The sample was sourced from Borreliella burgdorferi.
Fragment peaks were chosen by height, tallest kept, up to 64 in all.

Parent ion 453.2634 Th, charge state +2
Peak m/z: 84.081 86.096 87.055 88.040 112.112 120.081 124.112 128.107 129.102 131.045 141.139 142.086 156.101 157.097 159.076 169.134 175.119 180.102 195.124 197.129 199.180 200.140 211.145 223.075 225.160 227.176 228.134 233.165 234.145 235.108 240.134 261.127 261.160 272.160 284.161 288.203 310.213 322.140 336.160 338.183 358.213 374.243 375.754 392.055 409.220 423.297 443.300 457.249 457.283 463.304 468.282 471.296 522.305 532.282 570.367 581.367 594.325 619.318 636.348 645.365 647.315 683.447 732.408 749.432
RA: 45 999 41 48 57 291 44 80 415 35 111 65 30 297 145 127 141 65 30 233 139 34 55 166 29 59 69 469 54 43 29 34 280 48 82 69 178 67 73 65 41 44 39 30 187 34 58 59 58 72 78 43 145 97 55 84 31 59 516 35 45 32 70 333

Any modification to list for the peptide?
Yes. Mods: oxidation on M7.

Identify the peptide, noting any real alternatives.
FIIPVLM(ox)G
Confidence: very strong, 99%

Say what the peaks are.
imm. L/I at 86.096, imm. F at 120.081, y2-CH4SO at 159.076, y2 at 223.075, a2 at 233.165, b2 at 261.160, y3-CH4SO at 272.160, internal IPV at 310.213, y3 at 336.160, b3 at 374.243, internal IIPV at 423.297, a4 at 443.300, internal PVLM(ox) at 457.249, y5-CH4SO at 468.282, b4 at 471.296, y5 at 532.282, b5 at 570.367, y6-CH4SO at 581.367, y6 at 645.365, b6 at 683.447

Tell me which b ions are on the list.
b2, b3, b4, b5 and b6.